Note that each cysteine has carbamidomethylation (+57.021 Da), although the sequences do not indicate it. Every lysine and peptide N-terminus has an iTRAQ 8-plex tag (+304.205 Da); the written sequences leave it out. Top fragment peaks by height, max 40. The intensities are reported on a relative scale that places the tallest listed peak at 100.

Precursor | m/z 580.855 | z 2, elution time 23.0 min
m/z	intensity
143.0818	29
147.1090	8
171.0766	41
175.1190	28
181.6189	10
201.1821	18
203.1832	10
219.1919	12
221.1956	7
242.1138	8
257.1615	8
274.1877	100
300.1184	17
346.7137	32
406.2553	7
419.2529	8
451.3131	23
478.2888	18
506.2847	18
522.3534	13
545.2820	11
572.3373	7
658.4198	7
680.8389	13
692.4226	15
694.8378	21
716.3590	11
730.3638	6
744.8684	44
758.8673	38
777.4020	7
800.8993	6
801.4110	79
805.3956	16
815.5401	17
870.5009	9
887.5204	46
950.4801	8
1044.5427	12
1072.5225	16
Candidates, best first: {"TIRPDVR": 0.80}
Explained peaks:
- y1, 175.12
- y2, 274.19
- b1, 406.26
- b5, 887.52
- y2-NH3, 257.16
- b3-NH3, 658.42
- b5-NH3, 870.50
- prec-NH3^2, 572.34

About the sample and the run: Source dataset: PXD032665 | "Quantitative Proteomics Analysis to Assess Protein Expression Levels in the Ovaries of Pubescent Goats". Derived from Capra hircus. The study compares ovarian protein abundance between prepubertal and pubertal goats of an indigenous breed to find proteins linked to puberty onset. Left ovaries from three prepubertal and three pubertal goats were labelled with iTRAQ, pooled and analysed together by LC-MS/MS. Sample details: strain: Anhui white goat; material: ovary; itraq mix: prepubertal and pubertal ovaries. The protease used was trypsin. Instrument used: Q Exactive HF.